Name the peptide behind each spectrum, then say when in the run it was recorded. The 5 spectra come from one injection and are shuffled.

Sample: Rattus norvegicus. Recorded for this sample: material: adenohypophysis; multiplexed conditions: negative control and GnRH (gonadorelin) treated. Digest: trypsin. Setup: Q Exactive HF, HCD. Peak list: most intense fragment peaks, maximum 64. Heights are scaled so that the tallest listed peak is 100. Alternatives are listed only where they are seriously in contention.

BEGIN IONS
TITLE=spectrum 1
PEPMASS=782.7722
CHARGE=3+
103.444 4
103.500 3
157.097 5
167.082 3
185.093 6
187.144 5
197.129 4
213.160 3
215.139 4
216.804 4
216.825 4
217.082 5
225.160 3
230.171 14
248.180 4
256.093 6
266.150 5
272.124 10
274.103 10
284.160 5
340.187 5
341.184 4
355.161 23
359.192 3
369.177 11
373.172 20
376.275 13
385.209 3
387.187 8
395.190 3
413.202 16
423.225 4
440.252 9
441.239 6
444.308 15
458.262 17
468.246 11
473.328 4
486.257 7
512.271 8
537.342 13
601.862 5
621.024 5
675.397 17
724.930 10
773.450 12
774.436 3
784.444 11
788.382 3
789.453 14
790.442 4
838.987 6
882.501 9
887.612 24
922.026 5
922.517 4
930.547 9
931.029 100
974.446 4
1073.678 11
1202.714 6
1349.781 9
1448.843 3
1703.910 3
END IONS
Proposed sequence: VGDTIPSVEVFEGEPGK[TMT6plex]K[TMT6plex] (confident, 99%)
Fragment matches:
- y13 2+, 931.029
- y4, 887.612
- b4-H2O, 355.161
- b4, 373.172
- y8 2+, 675.397
- a5, 458.262
- internal-PSVE, 413.202
- y4 2+, 444.308
- cleaved tag, 230.171
- y10 2+, 789.453
- y6 2+, 537.342
- y1, 376.275
- b5-H2O, 468.246
- y6, 1073.678
- y9 2+, 724.930
- b3, 272.124
- internal-GDT, 274.103
- y12 2+, 882.501
- y8, 1349.781
- internal-GDTI, 387.187
- internal-PSVEV, 512.271
- b5, 486.257
- internal-PS, 185.093
- y7, 1202.714
- y11 2+, 838.987
- internal-GDT-H2O, 256.093
- internal-TI-CO, 187.144
- y7 2+, 601.862
- b2, 157.097
- y13-H2O 2+, 922.026
- internal-DT, 217.082
- internal-PSV-H2O, 266.150
- internal-PSV, 284.160
- internal-TI, 215.139
- y13-NH3 2+, 922.517
- internal-TI-H2O, 197.129
- y9, 1448.843
- internal-PS-H2O, 167.082
tR = 42.0 min

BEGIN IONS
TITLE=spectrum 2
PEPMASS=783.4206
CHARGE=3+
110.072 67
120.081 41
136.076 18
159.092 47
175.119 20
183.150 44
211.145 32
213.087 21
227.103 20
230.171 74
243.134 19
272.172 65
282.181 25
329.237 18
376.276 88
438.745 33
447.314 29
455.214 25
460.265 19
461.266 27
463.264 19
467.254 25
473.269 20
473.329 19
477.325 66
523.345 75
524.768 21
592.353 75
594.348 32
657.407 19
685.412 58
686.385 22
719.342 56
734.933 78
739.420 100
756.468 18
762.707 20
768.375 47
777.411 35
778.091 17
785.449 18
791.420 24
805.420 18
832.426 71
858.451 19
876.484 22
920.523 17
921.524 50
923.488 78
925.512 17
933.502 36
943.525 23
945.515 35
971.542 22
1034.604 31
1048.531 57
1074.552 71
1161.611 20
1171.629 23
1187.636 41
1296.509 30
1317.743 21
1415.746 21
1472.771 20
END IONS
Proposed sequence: [TMT6plex]-STEGDILELIDGHFDTK[TMT6plex] (confident, 99%)
Fragment matches:
- y4, 739.420
- y1, 376.276
- y3, 592.353
- cleaved tag, 230.171
- b6, 832.426
- b8, 1074.552
- Imm-H, 110.072
- y2, 477.325
- y7, 1048.531
- b5, 719.342
- b9, 1187.636
- Imm-F, 120.081
- y6, 933.502
- parent-H2O 3+, 777.411
- b7, 945.515
- y5 2+, 438.745
- y6 2+, 467.254
- y5, 876.484
- y7 2+, 524.768
- b11, 1415.746
- b12, 1472.771
- y8, 1161.611
- internal-LE, 243.134
- b13 2+, 805.420
tR = 50.1 min

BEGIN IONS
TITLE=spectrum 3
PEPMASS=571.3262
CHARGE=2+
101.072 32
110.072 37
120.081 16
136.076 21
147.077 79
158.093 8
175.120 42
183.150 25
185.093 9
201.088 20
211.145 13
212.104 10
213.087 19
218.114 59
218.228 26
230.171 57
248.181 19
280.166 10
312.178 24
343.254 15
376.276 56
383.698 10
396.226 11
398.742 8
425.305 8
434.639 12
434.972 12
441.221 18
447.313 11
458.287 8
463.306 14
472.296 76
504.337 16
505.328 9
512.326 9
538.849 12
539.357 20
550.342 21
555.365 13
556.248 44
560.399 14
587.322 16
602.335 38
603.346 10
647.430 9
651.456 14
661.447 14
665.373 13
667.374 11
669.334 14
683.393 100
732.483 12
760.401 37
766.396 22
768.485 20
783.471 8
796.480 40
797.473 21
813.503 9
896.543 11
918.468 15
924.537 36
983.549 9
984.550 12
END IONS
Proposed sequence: [TMT6plex]-LEPNLQAQ (confident, 99%)
Fragment matches:
- b4, 683.393
- y1, 147.077
- b2, 472.296
- y2, 218.114
- cleaved tag, 230.171
- b5, 796.480
- b6, 924.537
- Imm-Q, 101.072
- a5, 768.485
- y2-NH3, 201.088
- b1, 343.254
- a6, 896.543
tR = 33.3 min

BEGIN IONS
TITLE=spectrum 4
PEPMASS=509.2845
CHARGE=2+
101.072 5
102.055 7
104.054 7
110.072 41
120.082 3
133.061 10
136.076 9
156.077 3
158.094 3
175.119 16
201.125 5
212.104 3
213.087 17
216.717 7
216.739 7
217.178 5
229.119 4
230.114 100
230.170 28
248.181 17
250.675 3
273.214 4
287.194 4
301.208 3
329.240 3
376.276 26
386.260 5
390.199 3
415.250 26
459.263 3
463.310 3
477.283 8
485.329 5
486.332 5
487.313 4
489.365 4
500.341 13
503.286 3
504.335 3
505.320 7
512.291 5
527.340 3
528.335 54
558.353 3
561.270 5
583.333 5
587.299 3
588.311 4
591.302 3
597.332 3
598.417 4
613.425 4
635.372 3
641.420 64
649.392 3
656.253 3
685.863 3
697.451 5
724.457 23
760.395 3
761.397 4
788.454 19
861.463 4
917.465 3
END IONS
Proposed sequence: [TMT6plex]-GQILM[Oxidation]PN (confident, 99%)
Fragment matches:
- y2, 230.114
- b4, 641.420
- b3, 528.335
- cleaved tag, 230.170
- b2, 415.250
- b5-CH4SO, 724.457
- b5, 788.454
- y2-NH3, 213.087
- a3, 500.341
- y1, 133.061
- parent-CH4SO 2+, 477.283
- Imm-M, 104.054
- Imm-Q, 101.072
- a4, 613.425
- b1, 287.194
- y2-H2O, 212.104
tR = 28.1 min

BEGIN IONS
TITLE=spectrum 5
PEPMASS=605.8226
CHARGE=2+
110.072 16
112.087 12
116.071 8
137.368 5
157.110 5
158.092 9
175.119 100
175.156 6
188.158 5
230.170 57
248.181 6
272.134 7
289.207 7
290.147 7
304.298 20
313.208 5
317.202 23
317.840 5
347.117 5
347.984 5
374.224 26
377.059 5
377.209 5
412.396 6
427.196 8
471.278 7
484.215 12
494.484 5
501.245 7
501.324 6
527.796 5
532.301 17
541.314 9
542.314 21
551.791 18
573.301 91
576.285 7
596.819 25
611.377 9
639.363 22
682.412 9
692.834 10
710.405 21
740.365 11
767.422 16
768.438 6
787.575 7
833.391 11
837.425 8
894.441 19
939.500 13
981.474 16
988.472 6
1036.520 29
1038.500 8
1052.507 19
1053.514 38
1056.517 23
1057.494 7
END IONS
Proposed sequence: [TMT6plex]-SGPPAAGPGN[Deamidated]R (confident, 99%)
Fragment matches:
- y1, 175.119
- cleaved tag, 230.170
- b10, 1036.520
- b2, 374.224
- parent-H2O 2+, 596.819
- b1, 317.202
- b5, 639.363
- b6, 710.405
- y10, 894.441
- b7, 767.422
- y5-NH3, 484.215
- Imm-R-NH3, 112.087
- y8, 740.365
- a6, 682.412
- y1-NH3, 158.092
- y4-NH3, 427.196
- y9, 837.425
- a1, 289.207
- b3, 471.278
- y2-H2O, 272.134
- y5, 501.245
- y2, 290.147
- y1-H2O, 157.110
tR = 11.3 min